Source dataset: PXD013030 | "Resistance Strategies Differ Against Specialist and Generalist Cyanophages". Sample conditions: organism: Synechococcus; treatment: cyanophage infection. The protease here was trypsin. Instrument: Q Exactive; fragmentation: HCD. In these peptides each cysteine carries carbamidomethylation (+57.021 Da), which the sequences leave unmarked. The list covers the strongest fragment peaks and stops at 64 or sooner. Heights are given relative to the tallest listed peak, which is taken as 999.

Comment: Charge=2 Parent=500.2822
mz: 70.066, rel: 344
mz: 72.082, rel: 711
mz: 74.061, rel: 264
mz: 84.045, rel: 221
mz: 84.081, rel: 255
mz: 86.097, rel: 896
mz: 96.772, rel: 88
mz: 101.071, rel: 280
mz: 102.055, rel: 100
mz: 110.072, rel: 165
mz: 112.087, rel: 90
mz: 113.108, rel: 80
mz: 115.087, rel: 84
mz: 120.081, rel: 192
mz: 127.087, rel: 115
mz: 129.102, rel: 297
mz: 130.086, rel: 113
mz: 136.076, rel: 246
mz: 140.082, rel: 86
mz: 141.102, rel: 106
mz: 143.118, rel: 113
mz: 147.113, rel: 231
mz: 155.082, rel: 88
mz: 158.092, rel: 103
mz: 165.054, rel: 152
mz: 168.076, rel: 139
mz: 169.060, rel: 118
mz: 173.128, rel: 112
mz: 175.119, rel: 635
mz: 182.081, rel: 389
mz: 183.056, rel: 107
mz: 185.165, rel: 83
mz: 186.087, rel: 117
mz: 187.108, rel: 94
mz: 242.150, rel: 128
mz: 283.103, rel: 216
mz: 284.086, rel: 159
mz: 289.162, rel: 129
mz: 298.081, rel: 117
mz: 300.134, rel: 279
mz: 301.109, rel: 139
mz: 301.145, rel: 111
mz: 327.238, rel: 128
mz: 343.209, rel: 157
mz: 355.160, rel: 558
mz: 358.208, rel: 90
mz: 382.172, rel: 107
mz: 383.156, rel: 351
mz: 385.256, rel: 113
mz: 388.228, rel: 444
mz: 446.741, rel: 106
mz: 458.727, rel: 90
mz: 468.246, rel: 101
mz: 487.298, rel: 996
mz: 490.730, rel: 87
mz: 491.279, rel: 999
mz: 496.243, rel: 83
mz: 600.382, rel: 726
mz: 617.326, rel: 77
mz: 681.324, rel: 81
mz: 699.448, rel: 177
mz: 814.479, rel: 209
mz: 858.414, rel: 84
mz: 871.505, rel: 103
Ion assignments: 491.279 precursor-H2O++; 487.298 y4; 86.097 Imm-L/I; 600.382 y5; 72.082 Imm-V; 175.119 y1; 388.228 y3; 383.156 b4-NH3; 101.071 a1; 84.045 Imm-Q-NH3; 283.103 b3-H2O; 814.479 y7; 699.448 y6; 284.086 b3-NH3; 168.076 b2-H2O; 289.162 y2; 169.060 b2-NH3; 186.087 b2; 382.172 b4-H2O; 158.092 a2; 871.505 y8; 112.087 Imm-R-NH3; 496.243 b5-NH3
Candidates, best first:
* QGDVIVVNR 99%
Modified residues: none
Elemental formula: C42H74N14O14
Precursor error: -1.0 ppm
Bonds covered: 8 of 8
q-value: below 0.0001